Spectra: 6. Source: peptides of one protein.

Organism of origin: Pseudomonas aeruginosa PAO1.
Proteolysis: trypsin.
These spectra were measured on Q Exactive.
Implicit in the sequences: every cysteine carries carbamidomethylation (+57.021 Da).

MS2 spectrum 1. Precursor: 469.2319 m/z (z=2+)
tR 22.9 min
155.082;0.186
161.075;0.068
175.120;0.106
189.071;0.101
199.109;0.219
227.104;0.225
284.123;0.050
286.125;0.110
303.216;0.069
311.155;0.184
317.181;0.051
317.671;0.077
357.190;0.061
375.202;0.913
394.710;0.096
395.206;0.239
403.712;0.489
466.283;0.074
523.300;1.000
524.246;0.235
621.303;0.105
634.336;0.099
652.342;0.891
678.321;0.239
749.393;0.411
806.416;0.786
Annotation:
int. GP 155.082
a2 161.075
b2 189.071
int. PE-CO 199.109
int. PE 227.104
int. GPE 284.123
b3 286.125
y2 303.216
y5-H2O(2+) 317.671
y6(2+) 375.202
y7-H2O(2+) 394.710
y7-NH3(2+) 395.206
y7(2+) 403.712
y3 466.283
y4 523.300
y5-H2O 634.336
y5 652.342
y6 749.393
y7 806.416
Candidate peptides:
  MGPEGYRK | 99%

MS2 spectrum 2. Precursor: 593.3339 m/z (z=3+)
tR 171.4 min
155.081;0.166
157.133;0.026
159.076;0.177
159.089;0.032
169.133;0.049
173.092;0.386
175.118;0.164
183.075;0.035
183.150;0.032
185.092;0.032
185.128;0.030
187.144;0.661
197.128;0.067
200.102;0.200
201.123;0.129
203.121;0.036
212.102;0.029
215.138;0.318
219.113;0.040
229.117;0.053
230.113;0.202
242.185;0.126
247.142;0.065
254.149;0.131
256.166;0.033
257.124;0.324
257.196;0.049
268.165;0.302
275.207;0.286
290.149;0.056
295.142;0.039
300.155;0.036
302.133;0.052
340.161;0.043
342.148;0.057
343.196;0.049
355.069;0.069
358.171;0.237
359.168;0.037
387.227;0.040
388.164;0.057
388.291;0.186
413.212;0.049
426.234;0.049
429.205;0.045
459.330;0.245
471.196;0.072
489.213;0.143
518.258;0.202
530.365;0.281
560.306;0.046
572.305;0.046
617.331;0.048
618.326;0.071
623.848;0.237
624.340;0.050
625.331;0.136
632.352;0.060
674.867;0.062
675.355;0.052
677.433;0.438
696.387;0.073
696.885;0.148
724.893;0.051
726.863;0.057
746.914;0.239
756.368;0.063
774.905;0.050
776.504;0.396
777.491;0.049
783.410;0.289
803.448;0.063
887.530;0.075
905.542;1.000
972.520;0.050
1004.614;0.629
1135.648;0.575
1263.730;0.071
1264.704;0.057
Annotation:
b2-H2O 155.081
int. AL-CO 157.133
int. TG 159.076
b2 173.092
int. AL 185.128
int. TL-CO 187.144
int. TL-H2O 197.128
int. AQ 200.102
int. VE-CO 201.123
int. TGA-H2O 212.102
int. TL 215.138
int. FA 219.113
int. VE 229.117
int. TGA 230.113
int. LK 242.185
int. VF 247.142
int. AAL 256.166
int. GAQ 257.124
y2-H2O 257.196
b3-H2O 268.165
y2 275.207
int. FAA 290.149
int. LTGA 343.196
int. TGAQ 358.171
b4 387.227
int. GAQM 388.164
y3 388.291
b5-H2O 426.234
y4 459.330
y5 530.365
y11-NH3(2+) 623.848
b7-H2O 625.331
y11(2+) 632.352
y6 677.433
y13(2+) 696.387
y14(2+) 746.914
b8-H2O 756.368
y7 776.504
y15(2+) 803.448
y8-H2O 887.530
y8 905.542
y9 1004.614
y10 1135.648
y11 1263.730
Candidate peptides:
  ATLTGAQMVEVFAALKK | 99%

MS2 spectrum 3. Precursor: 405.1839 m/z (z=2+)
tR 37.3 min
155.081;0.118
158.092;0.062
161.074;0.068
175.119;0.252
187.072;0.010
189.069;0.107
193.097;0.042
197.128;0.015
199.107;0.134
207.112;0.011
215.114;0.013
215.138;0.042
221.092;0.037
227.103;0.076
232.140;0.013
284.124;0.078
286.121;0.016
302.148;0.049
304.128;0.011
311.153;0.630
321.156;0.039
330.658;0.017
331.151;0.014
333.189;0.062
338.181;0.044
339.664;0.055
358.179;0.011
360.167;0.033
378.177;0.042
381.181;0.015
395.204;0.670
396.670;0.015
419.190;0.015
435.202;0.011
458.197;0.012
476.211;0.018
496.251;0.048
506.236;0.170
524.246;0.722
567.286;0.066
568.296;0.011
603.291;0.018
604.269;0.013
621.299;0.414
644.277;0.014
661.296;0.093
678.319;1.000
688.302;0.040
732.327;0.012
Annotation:
int. GP 155.081
y1-NH3 158.092
a2 161.074
y1 175.119
int. EG 187.072
b2 189.069
int. GY-CO 193.097
int. PE-CO 199.107
int. GY 221.092
int. PE 227.103
int. GPE 284.124
b3 286.121
y5-H2O(2+) 302.148
y5(2+) 311.153
y2-NH3 321.156
y6-H2O(2+) 330.658
y6-NH3(2+) 331.151
y2 338.181
y6(2+) 339.664
y3-NH3 378.177
y3 395.204
p-NH3(2+) 396.670
y4-H2O 506.236
y4 524.246
y5-H2O 603.291
y5-NH3 604.269
y5 621.299
y6-NH3 661.296
y6 678.319
Candidate peptides:
  MGPEGYR | 99%

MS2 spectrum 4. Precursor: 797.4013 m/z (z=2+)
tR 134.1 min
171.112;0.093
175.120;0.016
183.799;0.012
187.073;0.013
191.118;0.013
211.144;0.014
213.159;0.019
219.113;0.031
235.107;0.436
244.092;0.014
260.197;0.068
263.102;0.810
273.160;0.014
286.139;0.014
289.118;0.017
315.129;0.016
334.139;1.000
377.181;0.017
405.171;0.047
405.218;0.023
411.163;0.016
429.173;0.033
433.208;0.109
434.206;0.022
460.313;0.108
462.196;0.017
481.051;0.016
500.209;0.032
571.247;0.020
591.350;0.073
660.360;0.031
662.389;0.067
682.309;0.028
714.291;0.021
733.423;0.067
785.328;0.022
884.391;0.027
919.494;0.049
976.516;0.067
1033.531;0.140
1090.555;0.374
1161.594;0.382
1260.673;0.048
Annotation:
int. AV 171.112
int. GE 187.073
int. FA-CO 191.118
int. VL 213.159
int. FA 219.113
a2 235.107
int. GGE 244.092
y2 260.197
b2 263.102
int. GGEA 315.129
b3 334.139
b4 433.208
y4 460.313
y5 591.350
y6 662.389
y7 733.423
y9 919.494
y10 976.516
y11 1033.531
y12 1090.555
y13 1161.594
Candidate peptides:
  DFAVAGGGGEAAMTVLK | 99%

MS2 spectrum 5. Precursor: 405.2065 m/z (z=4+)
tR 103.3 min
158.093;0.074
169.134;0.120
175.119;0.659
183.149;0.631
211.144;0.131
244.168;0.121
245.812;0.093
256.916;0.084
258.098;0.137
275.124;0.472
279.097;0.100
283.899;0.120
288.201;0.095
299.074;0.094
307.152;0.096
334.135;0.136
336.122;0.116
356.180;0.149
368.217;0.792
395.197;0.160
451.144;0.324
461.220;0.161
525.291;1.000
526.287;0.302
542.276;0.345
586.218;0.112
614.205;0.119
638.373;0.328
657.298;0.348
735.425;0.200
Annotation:
y1-NH3 158.093
y1 175.119
int. PI-CO 183.149
int. PI 211.144
y6(3+) 245.812
b2 279.097
b3 336.122
y6(2+) 368.217
b4 451.144
y4 525.291
a5 586.218
b5 614.205
y5 638.373
y6 735.425
Candidate peptides:
  YDGDYVAVPINVHR | 99%

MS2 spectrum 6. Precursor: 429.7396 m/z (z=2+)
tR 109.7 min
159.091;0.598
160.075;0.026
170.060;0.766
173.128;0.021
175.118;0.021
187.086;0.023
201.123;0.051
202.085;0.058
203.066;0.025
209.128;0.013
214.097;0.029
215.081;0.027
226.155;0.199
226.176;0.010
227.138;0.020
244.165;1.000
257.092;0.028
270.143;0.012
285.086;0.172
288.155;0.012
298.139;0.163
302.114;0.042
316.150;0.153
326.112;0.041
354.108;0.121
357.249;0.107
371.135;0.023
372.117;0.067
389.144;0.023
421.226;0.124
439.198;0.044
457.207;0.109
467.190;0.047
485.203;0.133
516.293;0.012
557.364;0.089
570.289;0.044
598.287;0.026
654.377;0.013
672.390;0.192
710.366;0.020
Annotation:
imm W 159.091
int. SL-CO 173.128
int. SL 201.123
int. DS 203.066
y2-H2O 226.155
y2-NH3 227.138
y2 244.165
int. DSL-H2O 298.139
b2 302.114
int. DSL 316.150
y3 357.249
b3-H2O 371.135
b3 389.144
p-NH3(2+) 421.226
y5 557.364
y6-H2O 654.377
y6 672.390
Candidate peptides:
  WDSLLPK | 99%

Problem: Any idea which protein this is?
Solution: Probable sugar-binding periplasmic protein (PA3190, Q9HZ48).

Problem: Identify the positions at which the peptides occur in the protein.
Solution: DFAVAGGGGEAAMTVLK (59-75), WDSLLPK (115-121), YDGDYVAVPINVHR (129-142), MGPEGYR (203-209), MGPEGYRK (203-210), ATLTGAQMVEVFAALKK (218-234).

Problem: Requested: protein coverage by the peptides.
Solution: 63 of 420 residues, which is 15%.